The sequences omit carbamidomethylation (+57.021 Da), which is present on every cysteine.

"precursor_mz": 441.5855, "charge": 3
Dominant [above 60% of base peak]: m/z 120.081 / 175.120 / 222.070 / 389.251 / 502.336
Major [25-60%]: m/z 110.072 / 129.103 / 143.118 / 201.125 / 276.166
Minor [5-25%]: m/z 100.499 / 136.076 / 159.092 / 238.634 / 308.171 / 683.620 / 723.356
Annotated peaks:
175.120 → y1
276.166 → y2
389.251 → y3
502.336 → y4
308.171 → b3
143.118 → a2
110.072 → H immonium
Peptide matches:
  LGHVEGEVLLTR (90%)
PTMs: none
Chemical formula: C58H99N17O18
Monoisotopic mass: 1321.7354 Da
Matched intensity: 56%
Bond coverage: 5 of 11
Protein's organism: Sordaria macrospora
Observed mass: 1321.735 Da
Residues the ladder does not order: L1-H3, V4-V8

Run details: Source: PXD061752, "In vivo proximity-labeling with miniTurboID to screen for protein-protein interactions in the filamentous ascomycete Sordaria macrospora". The biological source of the sample is Sordaria macrospora. The sample: material: mycelium, biotin affinity-enriched proteins; medium: Biomalt maize medium. The protein sample was treated with trypsin for digestion. The instrument in this experiment was Q Exactive HF. Fragment peaks have been charge-reduced to 1+ wherever their charge could be determined.